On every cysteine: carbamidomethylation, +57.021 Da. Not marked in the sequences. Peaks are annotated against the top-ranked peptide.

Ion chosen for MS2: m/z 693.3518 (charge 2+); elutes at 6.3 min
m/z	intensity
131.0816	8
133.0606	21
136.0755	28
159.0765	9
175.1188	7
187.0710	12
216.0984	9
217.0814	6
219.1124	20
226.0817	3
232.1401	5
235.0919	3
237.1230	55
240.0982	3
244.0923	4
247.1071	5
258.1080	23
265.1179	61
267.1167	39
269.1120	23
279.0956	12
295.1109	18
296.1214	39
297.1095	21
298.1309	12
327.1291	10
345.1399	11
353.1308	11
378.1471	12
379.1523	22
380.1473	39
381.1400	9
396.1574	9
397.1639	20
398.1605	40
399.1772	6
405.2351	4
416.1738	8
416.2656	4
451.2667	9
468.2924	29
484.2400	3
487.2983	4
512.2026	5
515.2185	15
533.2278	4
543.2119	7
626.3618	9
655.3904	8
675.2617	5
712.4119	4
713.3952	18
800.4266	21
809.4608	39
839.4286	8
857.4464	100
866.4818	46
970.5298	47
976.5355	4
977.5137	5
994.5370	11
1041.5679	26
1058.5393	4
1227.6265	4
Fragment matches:
175.1188  y(1) +R
468.2924  y(4) +PPV
626.3618  y(6) +GT
713.3952  y(7) +S
800.4266  y(8) +S
857.4464  y(9) +G
970.5298  y(10) +L
1041.5679  y(11) +A
1227.6265  y(13) +GE
159.0765  b(2) +SA
216.0984  b(3) +G
345.1399  b(4) +E
416.1738  b(5) +A
451.2667  y(4)-NH3
839.4286  y(9)-H2O
327.1291  b(4)-H2O
131.0816  a(2)
240.0982  internal AGE-H2O
258.1080  internal AGE
Possible identities:
1. SAGEALGSSGTPPVR (0.99)
PTMs: none; Formula: C57H96N18O22; Calculated mass: 1384.6947 Da; Precursor error: -4.0 ppm; Cleavages seen: 10 of 14; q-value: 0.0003; Residues the ladder does not order: S1-A2, G10-T11, P12-V14

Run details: Experimental condition: material: cells. The protease here was trypsin. MS instrument: Orbitrap Fusion Lumos.